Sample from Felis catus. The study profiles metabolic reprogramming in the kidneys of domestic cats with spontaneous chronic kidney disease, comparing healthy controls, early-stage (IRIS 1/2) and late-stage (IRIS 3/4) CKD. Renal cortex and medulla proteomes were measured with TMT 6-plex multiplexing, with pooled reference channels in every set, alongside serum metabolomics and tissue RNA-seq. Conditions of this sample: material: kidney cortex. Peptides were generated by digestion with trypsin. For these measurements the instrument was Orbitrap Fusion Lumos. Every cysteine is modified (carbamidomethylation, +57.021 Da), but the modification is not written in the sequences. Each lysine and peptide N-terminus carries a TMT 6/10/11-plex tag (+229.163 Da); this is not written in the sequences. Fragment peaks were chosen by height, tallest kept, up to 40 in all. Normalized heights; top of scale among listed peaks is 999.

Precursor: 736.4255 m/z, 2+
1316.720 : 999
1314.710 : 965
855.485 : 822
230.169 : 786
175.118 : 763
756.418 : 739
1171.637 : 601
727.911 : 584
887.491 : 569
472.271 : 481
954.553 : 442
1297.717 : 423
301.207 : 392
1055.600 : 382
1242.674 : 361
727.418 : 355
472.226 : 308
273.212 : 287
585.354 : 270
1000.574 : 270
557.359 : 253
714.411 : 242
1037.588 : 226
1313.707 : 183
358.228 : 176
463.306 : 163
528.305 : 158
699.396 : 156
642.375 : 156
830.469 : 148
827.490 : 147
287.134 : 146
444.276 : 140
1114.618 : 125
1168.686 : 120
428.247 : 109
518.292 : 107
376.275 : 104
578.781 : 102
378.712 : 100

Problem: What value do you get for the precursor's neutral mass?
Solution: 1470.836 Da, from (m/z − 1.00728) × 2.

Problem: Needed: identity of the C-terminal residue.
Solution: Arginine [R].

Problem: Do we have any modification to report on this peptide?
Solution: No reportable modification.

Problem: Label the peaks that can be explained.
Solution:
175.118  y1 +R
518.292  y4 +TIE
830.469  y8
887.491  y9 +G
1000.574  y10 +L
1114.618  y11 +N
1171.637  y12 +G
301.207  b1 +A
358.228  b2 +G
472.271  b3 +N
585.354  b4 +L
642.375  b5 +G
699.396  b6 +G
756.418  b7 +G
855.485  b8 +V
954.553  b9 +V
1055.600  b10 +T
1168.686  b11 +I
1297.717  b12 +E
287.134  y2-NH3
378.712  y7-NH3 2+
1037.588  b10-H2O
273.212  a1
444.276  a3
557.359  a4
827.490  a8
727.418  parent-H2O 2+
727.911  parent-NH3 2+
230.169  cleaved tag

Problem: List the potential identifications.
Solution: AGNLGGGVVTIER
Conf.: 0.99

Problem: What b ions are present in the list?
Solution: b1, b2, b3, b4, b5, b6, b7, b8, b9, b10, b11 and b12.

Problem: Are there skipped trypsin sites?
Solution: None were missed.

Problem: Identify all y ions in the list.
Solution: y1, y4, y8, y9, y10, y11 and y12.